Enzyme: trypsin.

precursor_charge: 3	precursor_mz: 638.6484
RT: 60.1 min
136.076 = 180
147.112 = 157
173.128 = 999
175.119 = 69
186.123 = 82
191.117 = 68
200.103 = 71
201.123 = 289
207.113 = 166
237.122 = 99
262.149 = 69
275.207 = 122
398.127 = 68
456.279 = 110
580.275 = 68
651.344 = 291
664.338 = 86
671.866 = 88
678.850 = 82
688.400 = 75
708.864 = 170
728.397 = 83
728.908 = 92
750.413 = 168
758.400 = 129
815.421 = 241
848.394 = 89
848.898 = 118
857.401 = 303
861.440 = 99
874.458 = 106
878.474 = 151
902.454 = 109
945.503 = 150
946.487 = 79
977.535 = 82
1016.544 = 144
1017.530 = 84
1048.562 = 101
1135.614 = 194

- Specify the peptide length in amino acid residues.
  Peptide length = 18 residues.

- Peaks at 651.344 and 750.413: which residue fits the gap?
  It works out to 99.069, which fits valine (V) (residue mass 99.068).

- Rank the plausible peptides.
  TVENDGYSAVQVGFGDKK, 99%

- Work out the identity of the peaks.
  173.13 (a_2) | 857.40 (y_16^2) | 651.34 (y_6) | 201.12 (b_2) | 1135.61 (y_11) | 136.08 (imm. Y) | 750.41 (y_7) | 147.11 (y_1) | 878.47 (y_8) | 275.21 (y_2) | 848.90 (y_16-17^2) | 1048.56 (y_10) | 861.44 (y_8-17) | 848.39 (y_16-18^2) | 977.54 (y_9)

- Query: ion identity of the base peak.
  mz=173.128; ion=a_2; description=the first 2 residues (TV), charge 1+, minus CO

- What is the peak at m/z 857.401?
  Ion: y_16^2. m/z: 857.401. Corresponds to the last 16 residues (ENDGYSAVQVGFGDKK), charge 2+.